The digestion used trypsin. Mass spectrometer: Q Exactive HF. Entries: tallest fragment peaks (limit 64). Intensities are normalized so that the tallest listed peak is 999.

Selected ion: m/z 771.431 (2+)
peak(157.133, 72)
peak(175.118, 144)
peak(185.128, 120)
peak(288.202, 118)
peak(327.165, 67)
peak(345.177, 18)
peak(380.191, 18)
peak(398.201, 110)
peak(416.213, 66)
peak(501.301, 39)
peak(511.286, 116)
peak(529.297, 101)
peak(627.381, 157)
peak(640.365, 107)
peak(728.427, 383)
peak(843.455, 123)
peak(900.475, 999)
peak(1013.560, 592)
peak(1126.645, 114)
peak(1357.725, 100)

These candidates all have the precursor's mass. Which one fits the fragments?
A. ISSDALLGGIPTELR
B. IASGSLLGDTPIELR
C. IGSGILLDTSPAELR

Answer B: IASGSLLGDTPIELR. The b and y ion matches total 3 for A, 12 for B and 2 for C.

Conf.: very strong
Interpreted peaks: 157.133 is a2, 175.118 is y1, 185.128 is b2, 288.202 is y2, 345.177 is internal SGSL, 398.201 is b5-H2O, 416.213 is b5, 501.301 is a6, 511.286 is b6-H2O, 529.297 is b6, 627.381 is y5, 728.427 is y6, 843.455 is y7, 900.475 is y8, 1013.560 is y9, 1126.645 is y10, 1357.725 is y13